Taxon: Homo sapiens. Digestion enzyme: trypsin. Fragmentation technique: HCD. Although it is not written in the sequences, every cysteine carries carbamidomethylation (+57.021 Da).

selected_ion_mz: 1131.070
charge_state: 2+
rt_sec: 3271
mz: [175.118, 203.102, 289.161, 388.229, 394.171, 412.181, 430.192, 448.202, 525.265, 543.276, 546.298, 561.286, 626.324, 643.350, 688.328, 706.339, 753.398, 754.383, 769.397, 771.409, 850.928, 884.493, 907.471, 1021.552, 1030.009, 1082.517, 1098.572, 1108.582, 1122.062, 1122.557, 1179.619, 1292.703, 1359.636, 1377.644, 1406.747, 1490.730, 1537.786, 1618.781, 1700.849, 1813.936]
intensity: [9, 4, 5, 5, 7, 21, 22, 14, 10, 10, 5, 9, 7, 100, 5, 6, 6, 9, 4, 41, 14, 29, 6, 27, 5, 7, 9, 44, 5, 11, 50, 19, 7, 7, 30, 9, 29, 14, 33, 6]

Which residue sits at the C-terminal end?
Residue: arginine (R).

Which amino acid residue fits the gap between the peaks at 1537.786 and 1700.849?
The spacing of 163.063 matches tyrosine (Y), whose residue mass is 163.063.

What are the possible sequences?
TTSSAIYMNLASHIQPGTVNR (prob. 0.99)

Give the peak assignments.
ion	m/z
y(1)	175.118
b(2)	203.102
y(2)	289.161
y(3)	388.229
b(5)-H2O	430.192
b(5)	448.202
b(6)-H2O	543.276
y(5)	546.298
b(6)	561.286
y(6)-NH3	626.324
y(6)	643.350
b(7)-H2O	706.339
y(7)-H2O	753.398
y(7)-NH3	754.383
y(14) 2+	769.397
y(7)	771.409
y(15) 2+	850.928
y(8)	884.493
y(16) 2+	907.471
y(9)	1021.552
b(10)	1082.517
y(10)	1108.582
p-H2O 2+	1122.062
p-NH3 2+	1122.557
y(11)	1179.619
y(12)	1292.703
b(13)-H2O	1359.636
b(13)	1377.644
y(13)	1406.747
b(14)	1490.730
y(14)	1537.786
b(15)	1618.781
y(15)	1700.849
y(16)	1813.936

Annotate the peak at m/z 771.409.
At m/z 771.409: y(7), corresponding to the last 7 residues (QPGTVNR), charge 1+.

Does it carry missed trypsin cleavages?
There are none.

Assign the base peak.
m/z 643.350 is identified as y(6), representing the last 6 residues (PGTVNR), charge 1+.

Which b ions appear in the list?
b2, b5, b6, b10, b13, b14 and b15.